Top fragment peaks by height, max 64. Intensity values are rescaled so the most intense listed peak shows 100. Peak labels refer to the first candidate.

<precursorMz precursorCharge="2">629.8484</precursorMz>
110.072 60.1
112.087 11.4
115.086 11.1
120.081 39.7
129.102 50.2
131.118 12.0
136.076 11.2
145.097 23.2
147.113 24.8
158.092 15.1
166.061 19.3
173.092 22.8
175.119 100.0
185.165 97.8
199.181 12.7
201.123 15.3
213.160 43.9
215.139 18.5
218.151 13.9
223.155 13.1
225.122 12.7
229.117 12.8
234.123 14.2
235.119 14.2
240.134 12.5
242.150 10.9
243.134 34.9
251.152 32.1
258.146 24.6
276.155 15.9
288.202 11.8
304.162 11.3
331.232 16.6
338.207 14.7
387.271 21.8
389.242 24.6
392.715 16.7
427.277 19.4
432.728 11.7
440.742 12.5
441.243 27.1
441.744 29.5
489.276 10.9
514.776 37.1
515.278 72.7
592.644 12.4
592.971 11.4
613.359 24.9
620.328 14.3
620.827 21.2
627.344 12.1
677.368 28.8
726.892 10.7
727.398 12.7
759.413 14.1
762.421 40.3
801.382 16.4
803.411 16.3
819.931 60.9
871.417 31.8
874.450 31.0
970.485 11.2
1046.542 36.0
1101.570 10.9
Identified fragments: 147.11 = y_1 +K, 218.15 = y_2 +A, 331.23 = y_3 +L, 803.41 = y_7, 874.45 = y_8 +A, 1046.54 = y_10 +TA, 213.16 = b_2 +IV, 129.10 = y_1-H2O, 201.12 = y_2-NH3, 514.78 = y_10-H2O(2+), 185.17 = a_2
Ranking:
1) IVTAAEEDVLAK	confident
Molecular formula: C55H95N13O20; Calculated mass: 1257.6816 Da; Bond coverage: 6 of 11; Protein: Pyruvate kinase (pyk, A0ABY6I6S0); Protein positions: 328-339; Taxon: Streptomyces peucetius; Order not shown by the fragments: I1-V2, T3-A4, E6-V9

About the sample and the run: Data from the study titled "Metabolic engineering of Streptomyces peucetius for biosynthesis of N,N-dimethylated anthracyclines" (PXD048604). Taxon: Streptomyces peucetius subsp. caesius. Peptides were generated by digestion with trypsin. These are HCD spectra acquired on Q Exactive HF.